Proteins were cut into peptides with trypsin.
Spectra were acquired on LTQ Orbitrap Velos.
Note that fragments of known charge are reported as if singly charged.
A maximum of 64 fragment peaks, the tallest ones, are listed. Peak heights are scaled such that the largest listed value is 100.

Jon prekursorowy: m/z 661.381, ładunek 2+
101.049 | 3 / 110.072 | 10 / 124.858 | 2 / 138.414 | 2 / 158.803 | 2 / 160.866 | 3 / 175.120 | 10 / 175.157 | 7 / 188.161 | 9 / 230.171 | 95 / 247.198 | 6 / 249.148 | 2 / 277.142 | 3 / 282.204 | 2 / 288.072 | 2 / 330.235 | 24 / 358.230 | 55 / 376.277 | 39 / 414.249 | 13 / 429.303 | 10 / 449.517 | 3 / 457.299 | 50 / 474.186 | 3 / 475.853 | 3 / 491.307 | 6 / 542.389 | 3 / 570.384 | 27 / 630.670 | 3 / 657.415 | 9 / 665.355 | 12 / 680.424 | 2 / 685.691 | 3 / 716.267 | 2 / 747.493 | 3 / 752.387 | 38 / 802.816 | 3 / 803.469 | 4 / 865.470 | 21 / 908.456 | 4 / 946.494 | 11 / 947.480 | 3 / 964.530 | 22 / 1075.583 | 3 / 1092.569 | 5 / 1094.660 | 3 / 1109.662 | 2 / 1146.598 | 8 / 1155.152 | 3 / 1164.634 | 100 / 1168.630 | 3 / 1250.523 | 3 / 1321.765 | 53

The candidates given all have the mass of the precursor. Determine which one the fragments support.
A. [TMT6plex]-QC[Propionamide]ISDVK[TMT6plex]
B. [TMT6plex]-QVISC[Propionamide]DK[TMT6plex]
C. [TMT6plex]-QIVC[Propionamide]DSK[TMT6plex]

[TMT6plex]-QVISC[Propionamide]DK[TMT6plex], listed as B. Match counts for b and y ions: 4 for A, 11 for B and 6 for C.

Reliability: very strong
Identified fragments:
230.171 cleaved tag
330.235 a1
358.230 b1
376.277 y1
429.303 a2
457.299 b2
491.307 y2
542.389 a3
570.384 b3
657.415 b4
665.355 y3
752.387 y4
865.470 y5
946.494 b6
964.530 y6
1321.765 precursor